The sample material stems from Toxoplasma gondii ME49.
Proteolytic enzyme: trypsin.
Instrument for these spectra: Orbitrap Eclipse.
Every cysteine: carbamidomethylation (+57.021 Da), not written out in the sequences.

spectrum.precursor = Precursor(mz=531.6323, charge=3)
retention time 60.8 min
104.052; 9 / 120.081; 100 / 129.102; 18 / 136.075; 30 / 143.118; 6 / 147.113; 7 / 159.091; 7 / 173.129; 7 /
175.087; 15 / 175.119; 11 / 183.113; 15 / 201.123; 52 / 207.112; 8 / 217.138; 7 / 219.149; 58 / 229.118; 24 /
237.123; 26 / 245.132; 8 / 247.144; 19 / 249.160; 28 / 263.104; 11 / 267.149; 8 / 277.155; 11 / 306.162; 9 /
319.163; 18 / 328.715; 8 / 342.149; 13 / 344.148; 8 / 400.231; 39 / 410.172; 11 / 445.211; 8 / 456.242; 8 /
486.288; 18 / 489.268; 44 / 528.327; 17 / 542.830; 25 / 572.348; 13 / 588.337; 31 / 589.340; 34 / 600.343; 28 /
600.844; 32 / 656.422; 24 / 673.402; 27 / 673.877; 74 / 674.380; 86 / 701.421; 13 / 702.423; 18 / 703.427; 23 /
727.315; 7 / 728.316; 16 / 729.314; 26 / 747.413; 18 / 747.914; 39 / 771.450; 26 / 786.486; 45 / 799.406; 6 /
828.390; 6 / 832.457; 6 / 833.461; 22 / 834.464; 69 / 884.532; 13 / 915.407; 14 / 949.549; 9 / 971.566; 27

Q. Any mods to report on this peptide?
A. None.

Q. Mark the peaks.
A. 175.119 y1 +R; 400.231 y4 +PAG; 528.327 y5 +K; 656.422 y6 +K; 328.715 y6 2+; 771.450 y7 +D; 884.532 y8 +I; 971.566 y9 +S; 486.288 y9 2+; 542.830 y10 2+ +I; 600.343 y11 2+ +D; 673.877 y12 2+ +F; 747.413 y13 2+ +F; 247.144 b2 +VF; 219.149 a2; 410.172 internal FFD; 120.081 imm. F; 600.844 y11 2+ 13C; 674.380 y12 2+ 13C

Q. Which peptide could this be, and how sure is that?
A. VFFDISIDKKPAGR
Confidence: firm

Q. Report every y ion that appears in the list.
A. y1, y4, y5, y6, y7, y8, y9, y10, y11, y12 and y13.

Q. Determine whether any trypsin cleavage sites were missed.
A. 1: after K9.

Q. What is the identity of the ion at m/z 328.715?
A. Ion y6 2+ is the peak at m/z 328.715: the last 6 residues (KKPAGR), charge 2+.